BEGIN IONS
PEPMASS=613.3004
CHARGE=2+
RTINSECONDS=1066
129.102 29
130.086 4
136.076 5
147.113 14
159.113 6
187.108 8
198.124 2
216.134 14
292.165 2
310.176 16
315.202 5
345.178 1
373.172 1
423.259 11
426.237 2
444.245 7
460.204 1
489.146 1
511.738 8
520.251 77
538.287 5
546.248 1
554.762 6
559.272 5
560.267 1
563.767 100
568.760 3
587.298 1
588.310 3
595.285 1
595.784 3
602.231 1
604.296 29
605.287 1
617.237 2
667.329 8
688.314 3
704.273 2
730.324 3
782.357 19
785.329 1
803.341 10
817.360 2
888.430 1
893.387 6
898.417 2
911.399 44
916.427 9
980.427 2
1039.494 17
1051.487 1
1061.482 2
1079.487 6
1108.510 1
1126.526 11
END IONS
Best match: VSKEDEDIYK
Conf.: 99%
Elemental formula: C53H84N12O21
Theoretical neutral mass: 1224.5874 Da
Residues the ladder does not order: none
Fragment matches: 129.102 y1-H2O | 130.086 y1-NH3 | 136.076 immonium Y | 147.113 y1 | 159.113 a2 | 187.108 b2 | 198.124 int(SK-H2O) | 216.134 int(SK) | 292.165 y2-H2O | 310.176 y2 | 315.202 b3 | 345.178 int(SKE) | 373.172 int(KED) | 423.259 y3 | 426.237 b4-H2O | 444.245 b4 | 460.204 int(SKED) | 489.146 int(EDED) | 511.738 y8-NH3(2+) | 520.251 y8(2+) | 538.287 y4 | 554.762 y9-H2O(2+) | 559.272 b5 | 563.767 y9(2+) | 604.296 prec-H2O(2+) | 667.329 y5 | 688.314 b6 | 782.357 y6 | 785.329 b7-H2O | 803.341 b7 | 888.430 a8 | 893.387 y7-H2O | 898.417 b8-H2O | 911.399 y7 | 916.427 b8 | 1039.494 y8 | 1051.487 a9 | 1061.482 b9-H2O | 1079.487 b9 | 1108.510 y9-H2O | 1126.526 y9

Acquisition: Conditions of this sample: run type: standard. Note that fragmentation was by HCD. These are synthetic peptides, not a digest.